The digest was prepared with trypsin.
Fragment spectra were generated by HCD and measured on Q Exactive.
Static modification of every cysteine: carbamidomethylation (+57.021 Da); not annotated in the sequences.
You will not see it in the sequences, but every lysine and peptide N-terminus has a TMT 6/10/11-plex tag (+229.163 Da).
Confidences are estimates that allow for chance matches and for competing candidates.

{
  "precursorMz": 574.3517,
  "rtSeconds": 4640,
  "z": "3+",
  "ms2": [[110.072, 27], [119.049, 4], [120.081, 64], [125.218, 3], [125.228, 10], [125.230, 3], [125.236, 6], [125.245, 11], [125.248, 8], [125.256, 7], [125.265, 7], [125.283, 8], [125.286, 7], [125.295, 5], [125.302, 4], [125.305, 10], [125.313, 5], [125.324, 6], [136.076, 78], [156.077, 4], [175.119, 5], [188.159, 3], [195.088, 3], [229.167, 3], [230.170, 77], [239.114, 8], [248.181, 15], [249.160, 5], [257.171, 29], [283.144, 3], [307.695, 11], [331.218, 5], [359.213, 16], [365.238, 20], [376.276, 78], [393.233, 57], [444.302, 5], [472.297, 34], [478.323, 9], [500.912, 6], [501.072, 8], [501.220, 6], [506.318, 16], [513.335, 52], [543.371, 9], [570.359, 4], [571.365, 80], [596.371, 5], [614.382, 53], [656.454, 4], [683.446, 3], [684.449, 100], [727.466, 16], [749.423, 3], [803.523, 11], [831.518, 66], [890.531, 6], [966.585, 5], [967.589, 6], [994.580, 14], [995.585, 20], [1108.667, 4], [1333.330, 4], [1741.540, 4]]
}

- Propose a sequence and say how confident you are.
  ELVLFYITHK
Posterior probability: 99%

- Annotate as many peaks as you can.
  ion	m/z
imm. H	110.072
imm. F	120.081
imm. Y	136.076
whole tag	230.170
int TH	239.114
y2++	257.171
y3++	307.695
a1	331.218
b1	359.213
y1	376.276
a2	444.302
b2	472.297
y2	513.335
a3	543.371
b3	571.365
y3-H2O	596.371
y3	614.382
a4	656.454
b4	684.449
y4	727.466
a5	803.523
b5	831.518
y5	890.531
a6	966.585
a6 M+1	967.589
b6	994.580

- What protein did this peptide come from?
  Bcl-2 Bcl-2 homology region 1-3 domain-containing protein (bcl2l1, A0A8C5FC81), residues 16 to 25.

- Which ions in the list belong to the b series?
  b1, b2, b3, b4, b5 and b6.

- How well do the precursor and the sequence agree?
  The mass error is +0.2 ppm, as the calculated m/z is 574.3516.

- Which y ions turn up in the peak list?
  y1, y2, y3, y4 and y5.